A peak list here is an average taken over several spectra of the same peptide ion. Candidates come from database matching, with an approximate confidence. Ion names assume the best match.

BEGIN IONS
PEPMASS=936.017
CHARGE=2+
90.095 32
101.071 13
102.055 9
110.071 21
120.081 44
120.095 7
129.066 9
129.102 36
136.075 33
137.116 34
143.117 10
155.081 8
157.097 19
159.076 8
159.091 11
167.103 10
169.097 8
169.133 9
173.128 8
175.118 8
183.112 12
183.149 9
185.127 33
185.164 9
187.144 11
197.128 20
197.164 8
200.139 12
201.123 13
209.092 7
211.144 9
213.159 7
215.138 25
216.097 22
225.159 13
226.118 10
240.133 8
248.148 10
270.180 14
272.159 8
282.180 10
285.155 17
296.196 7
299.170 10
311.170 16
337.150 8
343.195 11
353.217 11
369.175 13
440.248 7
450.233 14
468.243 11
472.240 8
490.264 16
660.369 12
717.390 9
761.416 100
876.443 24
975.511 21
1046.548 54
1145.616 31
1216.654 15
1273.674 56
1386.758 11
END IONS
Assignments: 185.127 y1 +R(+10), 343.195 y3 +TG, 490.264 y4 +F, 660.369 y6 +GI, 761.416 y7 +T, 876.443 y8 +D, 975.511 y9 +V, 1046.548 y10 +A, 1145.616 y11 +V, 1216.654 y12 +A, 1273.674 y13 +G, 1386.758 y14 +L, 157.097 b2 +GV, 270.180 b3 +L, 353.217 b4-H2O, 468.243 b5-NH3, 129.102 a2, 101.071 internal GA-CO, 129.066 internal GA, 159.076 internal TG, 185.164 internal VL-CO, 187.144 internal LT-CO, 197.128 internal LT-H2O, 213.159 internal VL, 215.138 internal LT, 216.097 internal TN, 272.159 internal TGI, 285.155 internal NLG, 299.170 internal GAVA, 120.081 imm F
Assignment: GVLTNLGAVAVDTGIFTGR(+10) (prob. 99%)
Modified residues: a heavy SILAC label on R19; Chemical formula: C76[13C]6H137N19[15N]4O26; Matched intensity: 62%; Bond coverage: 14 of 18; From protein: Phosphoenolpyruvate carboxykinase (ATP) (pckA, P22259); Protein positions: 47-65; Taxon: Escherichia coli

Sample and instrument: Taxon: Escherichia coli. Peptides were fragmented with HCD.